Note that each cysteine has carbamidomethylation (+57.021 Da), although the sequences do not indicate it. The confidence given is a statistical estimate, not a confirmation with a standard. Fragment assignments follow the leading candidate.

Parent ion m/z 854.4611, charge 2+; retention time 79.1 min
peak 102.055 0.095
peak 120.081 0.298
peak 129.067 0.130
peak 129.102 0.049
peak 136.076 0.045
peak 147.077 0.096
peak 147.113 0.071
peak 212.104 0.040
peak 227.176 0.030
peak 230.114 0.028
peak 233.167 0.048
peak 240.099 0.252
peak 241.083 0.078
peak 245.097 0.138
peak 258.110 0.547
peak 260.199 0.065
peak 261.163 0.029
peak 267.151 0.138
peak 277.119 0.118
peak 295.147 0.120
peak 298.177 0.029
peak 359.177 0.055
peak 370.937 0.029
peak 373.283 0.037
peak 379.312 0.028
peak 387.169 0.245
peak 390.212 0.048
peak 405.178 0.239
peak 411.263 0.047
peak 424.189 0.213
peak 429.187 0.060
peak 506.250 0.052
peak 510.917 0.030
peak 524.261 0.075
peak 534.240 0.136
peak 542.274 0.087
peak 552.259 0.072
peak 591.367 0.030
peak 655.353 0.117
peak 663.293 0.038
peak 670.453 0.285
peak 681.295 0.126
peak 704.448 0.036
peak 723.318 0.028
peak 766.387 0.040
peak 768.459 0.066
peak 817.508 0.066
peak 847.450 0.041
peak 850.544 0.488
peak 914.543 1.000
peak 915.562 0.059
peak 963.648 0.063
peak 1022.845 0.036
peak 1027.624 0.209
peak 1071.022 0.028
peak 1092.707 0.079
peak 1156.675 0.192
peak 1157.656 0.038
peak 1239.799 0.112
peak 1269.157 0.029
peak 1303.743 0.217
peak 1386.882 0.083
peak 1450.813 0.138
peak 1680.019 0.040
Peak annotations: {"914.543": "y_8+", "258.110": "b_2+", "850.544": "y_8-CH4SO+", "120.081": "Imm-F", "670.453": "y_6+", "240.099": "b_2-H2O+", "387.169": "b_3-H2O+", "405.178": "b_3+", "1303.743": "y_11+", "424.189": "int. FFE", "1027.624": "y_9+", "1156.675": "y_10+", "245.097": "int. PM[Oxidation]", "1450.813": "y_12+", "267.151": "int. FF-CO", "534.240": "b_4-H2O+", "681.295": "b_5+", "295.147": "int. FF", "277.119": "int. FE", "655.353": "int. PM[Oxidation]PSII", "102.055": "a_1+", "241.083": "b_2-NH3+", "147.113": "y_1+", "260.199": "y_2+", "129.102": "y_1-H2O+", "411.263": "int. PSII", "373.283": "y_3+", "227.176": "int. II", "298.177": "int. PSI", "230.114": "a_2+"}
Possible peptides:
* EQFFEIPM[Oxidation]PSIILK: firm, 99%
Elemental formula: C81H126N16O22S
Theoretical neutral mass: 1706.8953 Da
Mass error: +7.2 ppm
Bond coverage: 9 of 13
Neutral mass: 1706.908 Da

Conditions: Origin (species): Homo sapiens. Enzyme used for proteolysis: trypsin. Fragment ions were generated by HCD.